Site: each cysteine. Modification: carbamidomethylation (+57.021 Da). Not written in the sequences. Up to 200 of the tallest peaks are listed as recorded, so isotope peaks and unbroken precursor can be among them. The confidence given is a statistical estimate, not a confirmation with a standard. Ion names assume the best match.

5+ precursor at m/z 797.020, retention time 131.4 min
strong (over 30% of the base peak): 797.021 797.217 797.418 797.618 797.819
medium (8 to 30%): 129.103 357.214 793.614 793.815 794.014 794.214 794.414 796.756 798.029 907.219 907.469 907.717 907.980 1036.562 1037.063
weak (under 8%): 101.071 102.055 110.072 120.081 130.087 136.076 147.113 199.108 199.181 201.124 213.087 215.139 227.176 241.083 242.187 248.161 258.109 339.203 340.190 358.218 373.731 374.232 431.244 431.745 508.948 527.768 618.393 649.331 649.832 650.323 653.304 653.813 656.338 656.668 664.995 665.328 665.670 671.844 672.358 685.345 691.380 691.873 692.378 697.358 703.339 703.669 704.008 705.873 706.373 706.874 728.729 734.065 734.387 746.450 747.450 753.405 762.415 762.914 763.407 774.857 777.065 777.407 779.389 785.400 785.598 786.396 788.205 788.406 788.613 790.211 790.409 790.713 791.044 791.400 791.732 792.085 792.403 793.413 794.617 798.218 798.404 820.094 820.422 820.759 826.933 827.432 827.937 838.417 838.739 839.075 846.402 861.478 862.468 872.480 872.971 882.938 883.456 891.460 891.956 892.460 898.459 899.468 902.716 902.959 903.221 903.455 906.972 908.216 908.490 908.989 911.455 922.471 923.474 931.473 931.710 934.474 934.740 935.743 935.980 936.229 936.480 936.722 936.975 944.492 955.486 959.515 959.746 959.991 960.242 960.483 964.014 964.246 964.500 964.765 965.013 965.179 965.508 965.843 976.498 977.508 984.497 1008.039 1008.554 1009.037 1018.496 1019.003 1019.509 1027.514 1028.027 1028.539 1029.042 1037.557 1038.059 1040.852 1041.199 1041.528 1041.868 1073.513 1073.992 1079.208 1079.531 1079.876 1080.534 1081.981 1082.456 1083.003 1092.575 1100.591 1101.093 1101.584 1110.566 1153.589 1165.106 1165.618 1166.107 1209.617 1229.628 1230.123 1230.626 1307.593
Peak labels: [(147.113, "y1"), (248.161, "y2"), (618.393, "y5"), (746.450, "y6"), (373.731, "y6(2+)"), (861.478, "y7"), (431.244, "y7(2+)"), (976.498, "y8"), (872.480, "y14(2+)"), (1008.039, "y17(2+)"), (1036.562, "y18(2+)"), (691.380, "y18(3+)"), (1100.591, "y19(2+)"), (734.065, "y19(3+)"), (1165.106, "y20(2+)"), (1229.628, "y21(2+)"), (820.094, "y21(3+)"), (242.187, "b2"), (357.214, "b3"), (898.459, "b9"), (649.331, "b12(2+)"), (705.873, "b13(2+)"), (762.415, "b14(2+)"), (826.933, "b15(2+)"), (891.460, "b16(2+)"), (955.486, "b17(2+)"), (656.338, "b18(3+)"), (1027.514, "b19(2+)"), (685.345, "b19(3+)"), (1079.208, "b29(3+)"), (129.103, "y1-H2O"), (130.087, "y1-NH3"), (899.468, "y15-NH3(2+)"), (339.203, "b3-H2O"), (340.190, "b3-NH3"), (794.414, "b8-NH3"), (697.358, "b13-NH3(2+)"), (753.405, "b14-H2O(2+)"), (882.938, "b16-NH3(2+)"), (1018.496, "b19-H2O(2+)"), (1110.566, "b21-H2O(2+)"), (793.413, "precursor-H2O(5+)"), (793.614, "precursor-NH3(5+)"), (797.021, "precursor(5+)"), (101.071, "immonium Q"), (102.055, "immonium E"), (358.218, "b3 isotope"), (374.232, "y6(2+) isotope"), (431.745, "y7(2+) isotope"), (649.832, "b12(2+) isotope"), (656.668, "b18(3+) isotope"), (706.373, "b13(2+) isotope"), (706.874, "b13(2+) 2nd isotope"), (747.450, "y6 isotope"), (762.914, "b14(2+) isotope"), (793.815, "precursor-NH3(5+) isotope"), (794.014, "precursor-NH3(5+) 2nd isotope"), (794.214, "precursor-NH3(5+) 3rd isotope"), (797.217, "precursor(5+) isotope"), (797.418, "precursor(5+) 2nd isotope"), (797.618, "precursor(5+) 3rd isotope"), (820.422, "y21(3+) isotope"), (820.759, "y21(3+) 2nd isotope"), (827.432, "b15(2+) isotope"), (827.937, "b15(2+) 2nd isotope"), (891.956, "b16(2+) isotope"), (892.460, "b16(2+) 2nd isotope"), (977.508, "y8 isotope"), (1019.003, "b19-H2O(2+) isotope"), (1019.509, "b19-H2O(2+) 2nd isotope"), (1037.063, "y18(2+) isotope"), (1037.557, "y18(2+) 2nd isotope"), (1038.059, "y18(2+) 3rd isotope"), (1101.093, "y19(2+) isotope"), (1230.123, "y21(2+) isotope"), (1230.626, "y21(2+) 2nd isotope")]
Peptide: KLDPAQSASRENLLEEQGSIALRQEQIDN(deam)QTRITK
How sure: fairly confident, 85%
Other candidates: none of these, doubtful, 15%
Modified residues: deamidation on N29
Elemental formula: C166H282N52O61
Matched intensity: 62%
Protein's organism: Homo sapiens
Observed mass: 3980.064 Da

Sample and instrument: Taxon: Homo sapiens. Conditions of this sample: method: Q Exactive, LC-MS/MS. Digestion of the proteins employed trypsin. Fragmented by HCD.